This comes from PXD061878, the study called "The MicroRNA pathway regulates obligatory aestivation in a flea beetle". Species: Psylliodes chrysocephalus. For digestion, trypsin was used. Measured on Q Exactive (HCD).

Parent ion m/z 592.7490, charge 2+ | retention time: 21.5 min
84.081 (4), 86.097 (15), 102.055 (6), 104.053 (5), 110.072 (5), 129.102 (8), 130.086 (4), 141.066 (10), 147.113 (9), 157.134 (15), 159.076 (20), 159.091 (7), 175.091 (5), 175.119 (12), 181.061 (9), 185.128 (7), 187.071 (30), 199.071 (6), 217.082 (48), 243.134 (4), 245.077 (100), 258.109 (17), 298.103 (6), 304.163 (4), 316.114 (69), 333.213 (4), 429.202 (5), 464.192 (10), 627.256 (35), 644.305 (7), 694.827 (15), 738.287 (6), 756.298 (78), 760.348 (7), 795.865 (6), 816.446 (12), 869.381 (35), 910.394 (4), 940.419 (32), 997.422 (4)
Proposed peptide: DEAIEYC(cam)ER
Certainty: high
Calculated mass: 1183.4816 Da | Precursor error: +1.6 ppm | Intensity explained: 71% | Species: Psylliodes chrysocephalus | Stretches of unproven order: D1-E2
Peak identities:
175.119 → y1
304.163 → y2
464.192 → y3
627.256 → y4
756.298 → y5
869.381 → y6
940.419 → y7
245.077 → b2
316.114 → b3
429.202 → b4
738.287 → y5-H2O
298.103 → b3-H2O
217.082 → a2
157.134 → int. AI-CO
185.128 → int. AI
243.134 → int. IE
86.097 → imm. L/I
102.055 → imm. E